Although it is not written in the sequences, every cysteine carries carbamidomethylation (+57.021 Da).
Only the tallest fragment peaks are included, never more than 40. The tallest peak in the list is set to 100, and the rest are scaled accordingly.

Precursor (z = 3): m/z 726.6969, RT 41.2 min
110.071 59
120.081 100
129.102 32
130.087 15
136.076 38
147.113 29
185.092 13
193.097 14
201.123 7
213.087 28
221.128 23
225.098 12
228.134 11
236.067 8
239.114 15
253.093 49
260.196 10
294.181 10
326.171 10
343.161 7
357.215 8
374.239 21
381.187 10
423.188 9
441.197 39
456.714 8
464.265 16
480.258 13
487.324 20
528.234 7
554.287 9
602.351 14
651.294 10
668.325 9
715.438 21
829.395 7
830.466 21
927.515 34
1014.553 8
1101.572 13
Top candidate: DHKVGYETFSSPDLDLNLK (confidence 99%)
PTMs: none | Chemical formula: C97H148N24O33 | Calculated mass: 2177.0641 Da | Explained intensity: 87% | Backbone bonds with an ion: 14 of 18 | Measured neutral mass: 2177.069 Da
Fragment matches:
- 147.113: y1
- 260.196: y2
- 374.239: y3
- 487.324: y4
- 602.351: y5
- 715.438: y6
- 830.466: y7
- 927.515: y8
- 464.265: y8++
- 1014.553: y9
- 1101.572: y10
- 253.093: b2
- 381.187: b3
- 480.258: b4
- 829.395: b7
- 129.102: y1-H2O
- 130.087: y1-NH3
- 357.215: y3-NH3
- 456.714: b8-H2O++
- 225.098: a2
- 185.092: SP internal
- 213.087: PD internal
- 228.134: LN internal
- 326.171: PDL internal
- 343.161: DLN internal
- 423.188: TFSS internal
- 441.197: PDLD internal
- 668.325: PDLDLN internal
- 110.071: immonium H
- 120.081: immonium F
- 136.076: immonium Y

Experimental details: Sample conditions: run type: standard. Which fragmentation method? HCD. The sample consists of synthetic peptides.